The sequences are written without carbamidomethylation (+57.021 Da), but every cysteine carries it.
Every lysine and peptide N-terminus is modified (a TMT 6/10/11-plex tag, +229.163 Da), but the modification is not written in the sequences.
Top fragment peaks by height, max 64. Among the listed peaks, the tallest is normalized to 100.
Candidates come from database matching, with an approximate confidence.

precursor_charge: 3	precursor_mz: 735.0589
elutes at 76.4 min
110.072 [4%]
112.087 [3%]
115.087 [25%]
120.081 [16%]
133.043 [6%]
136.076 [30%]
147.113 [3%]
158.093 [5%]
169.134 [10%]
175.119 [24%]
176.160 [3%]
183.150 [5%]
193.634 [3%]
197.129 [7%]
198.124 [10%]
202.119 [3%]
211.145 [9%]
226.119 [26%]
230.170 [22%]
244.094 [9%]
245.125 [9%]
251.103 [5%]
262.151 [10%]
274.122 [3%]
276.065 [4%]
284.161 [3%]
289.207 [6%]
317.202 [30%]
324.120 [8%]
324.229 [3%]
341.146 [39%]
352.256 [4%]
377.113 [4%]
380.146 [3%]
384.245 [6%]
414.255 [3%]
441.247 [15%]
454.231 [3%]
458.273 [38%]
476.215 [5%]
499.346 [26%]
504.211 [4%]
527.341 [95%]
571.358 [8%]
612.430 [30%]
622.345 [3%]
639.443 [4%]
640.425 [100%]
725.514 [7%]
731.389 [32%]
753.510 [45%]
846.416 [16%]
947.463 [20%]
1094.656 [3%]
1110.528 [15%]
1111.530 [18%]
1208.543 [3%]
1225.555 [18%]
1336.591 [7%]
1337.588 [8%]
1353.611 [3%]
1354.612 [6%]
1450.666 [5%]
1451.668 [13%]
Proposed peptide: SPLILPQDYTDCLPVSR, 0.99
Modified residues: only the fixed ones
Chemical formula: C95[13C]4H160N23[15N]O30S
Calculated monoisotopic mass: 2202.1557 Da
Matched intensity: 87%
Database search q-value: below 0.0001
Species: Drosophila melanogaster
Precursor neutral mass: 2202.155 Da
Residues whose order the peaks leave open: P14-V15
Marked peaks: 175.119 y1, 262.151 y2, 458.273 y4, 571.358 y5, 731.389 y6, 846.416 y7, 947.463 y8, 1110.528 y9, 1225.555 y10, 1353.611 y11, 1450.666 y12, 317.202 b1, 414.255 b2, 527.341 b3, 640.425 b4, 753.510 b5, 158.093 y1-NH3, 245.125 y2-NH3, 441.247 y4-NH3, 1336.591 y11-NH3, 289.207 a1, 499.346 a3, 612.430 a4, 725.514 a5, 169.134 internal PV-CO, 183.150 internal PL-CO, 197.129 internal PV, 198.124 internal PQ-CO, 211.145 internal PL, 226.119 internal PQ, 244.094 internal QD, 274.122 internal CL, 276.065 internal DC, 284.161 internal PVS, 324.229 internal PLI, 341.146 internal PQD, 377.113 internal TDC, 380.146 internal DYT, 454.231 internal LPQD, 504.211 internal PQDY, 112.087 imm. R-NH3, 133.043 imm. C(cam), 136.076 imm. Y, 230.170 intact tag, 1111.530 y9 isotope, 1337.588 y11-NH3 isotope

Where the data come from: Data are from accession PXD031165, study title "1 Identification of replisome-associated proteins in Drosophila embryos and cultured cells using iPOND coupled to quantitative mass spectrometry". Sample organism: Drosophila melanogaster. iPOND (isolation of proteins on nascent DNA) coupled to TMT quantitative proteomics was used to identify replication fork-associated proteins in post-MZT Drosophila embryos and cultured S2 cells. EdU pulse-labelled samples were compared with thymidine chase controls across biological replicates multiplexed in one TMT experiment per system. Proteins were digested with trypsin. Method used for fragmentation: HCD.